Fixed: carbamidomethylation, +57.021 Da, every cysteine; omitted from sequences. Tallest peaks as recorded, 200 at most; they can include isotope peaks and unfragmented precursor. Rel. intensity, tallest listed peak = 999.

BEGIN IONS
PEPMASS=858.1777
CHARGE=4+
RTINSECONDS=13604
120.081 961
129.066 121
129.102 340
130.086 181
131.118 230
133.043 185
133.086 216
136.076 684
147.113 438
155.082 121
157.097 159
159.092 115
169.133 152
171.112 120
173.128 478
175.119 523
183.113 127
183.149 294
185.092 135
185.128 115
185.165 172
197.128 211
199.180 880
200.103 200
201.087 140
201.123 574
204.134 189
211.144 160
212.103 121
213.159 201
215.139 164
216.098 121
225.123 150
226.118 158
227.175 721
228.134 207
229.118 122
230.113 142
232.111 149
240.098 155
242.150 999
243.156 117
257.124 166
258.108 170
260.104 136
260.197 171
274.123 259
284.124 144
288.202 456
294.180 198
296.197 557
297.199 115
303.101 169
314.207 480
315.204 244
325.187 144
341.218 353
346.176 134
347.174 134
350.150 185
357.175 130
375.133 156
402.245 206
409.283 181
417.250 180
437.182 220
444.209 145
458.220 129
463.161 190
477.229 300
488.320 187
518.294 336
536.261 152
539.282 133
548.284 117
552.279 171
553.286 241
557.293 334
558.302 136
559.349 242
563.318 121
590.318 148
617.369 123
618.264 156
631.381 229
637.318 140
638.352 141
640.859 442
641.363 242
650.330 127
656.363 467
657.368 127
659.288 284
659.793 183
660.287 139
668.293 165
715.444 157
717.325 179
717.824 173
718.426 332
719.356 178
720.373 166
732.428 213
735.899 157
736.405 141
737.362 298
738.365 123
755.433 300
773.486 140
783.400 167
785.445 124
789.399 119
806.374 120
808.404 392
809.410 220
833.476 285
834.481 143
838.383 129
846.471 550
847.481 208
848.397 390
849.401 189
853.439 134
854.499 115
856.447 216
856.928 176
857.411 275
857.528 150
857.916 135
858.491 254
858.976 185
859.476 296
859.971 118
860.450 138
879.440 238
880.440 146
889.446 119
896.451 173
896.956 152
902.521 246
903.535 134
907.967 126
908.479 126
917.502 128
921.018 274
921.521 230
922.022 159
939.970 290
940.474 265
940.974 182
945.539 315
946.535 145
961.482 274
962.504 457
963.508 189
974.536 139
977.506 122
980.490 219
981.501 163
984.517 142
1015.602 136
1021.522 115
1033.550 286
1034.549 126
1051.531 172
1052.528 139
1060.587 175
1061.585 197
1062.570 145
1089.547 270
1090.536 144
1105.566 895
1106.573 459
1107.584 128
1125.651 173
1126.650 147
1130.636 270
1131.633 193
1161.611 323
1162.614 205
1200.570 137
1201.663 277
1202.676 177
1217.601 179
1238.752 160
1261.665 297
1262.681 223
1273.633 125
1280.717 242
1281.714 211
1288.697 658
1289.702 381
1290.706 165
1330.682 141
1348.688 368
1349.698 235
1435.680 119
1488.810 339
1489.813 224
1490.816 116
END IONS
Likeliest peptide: YWSQQIEESTTVVTTQSAEVGAAETTLTELR via the M+1 peak
Est. probability: 75%
Competing matches: YWSQQIEESTTVVTTQ(+0.98)SAEVGAAETTLTELR 10%; something unlisted 15%
Deamidation and a 13C precursor both add about 1 Da.
From protein: Keratin, type I cytoskeletal 18 (KRT18, P05783)
Protein positions: 270-300
Species: Homo sapiens
Precursor neutral mass: 3428.682 Da (M+1 peak)
Annotated peaks (best match): 175.12 -> y1; 288.20 -> y2; 417.25 -> y3; 518.29 -> y4; 631.38 -> y5; 732.43 -> y6; 833.48 -> y7; 962.50 -> y8; 1033.55 -> y9; 1161.61 -> y11; 350.15 -> b2; 437.18 -> b3; 806.37 -> b6; 980.49 -> y19-NH3++; 136.08 -> imm. Y; 159.09 -> imm. W; 834.48 -> y7 M+1; 963.51 -> y8 M+1; 1034.55 -> y9 M+1; 1162.61 -> y11 M+1

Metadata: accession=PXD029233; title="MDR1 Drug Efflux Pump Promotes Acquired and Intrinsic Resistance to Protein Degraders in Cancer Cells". Sample species: Homo sapiens. The study asks how cancer cells acquire resistance to PROTAC protein degraders. Total proteomes of degrader-resistant cancer cell lines, such as MZ1-resistant SUM159 cells, were compared with parental cells to identify resistance mechanisms, which pointed to the drug efflux pump MDR1. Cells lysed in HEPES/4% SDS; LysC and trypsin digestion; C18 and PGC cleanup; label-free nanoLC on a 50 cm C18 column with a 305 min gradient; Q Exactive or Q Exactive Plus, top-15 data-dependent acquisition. Conditions of this sample: strain: SUM159; material: cancer cells; resistance: MZ1-resistant; extract: total proteome. Protease used: trypsin. Peptide fragmentation: HCD.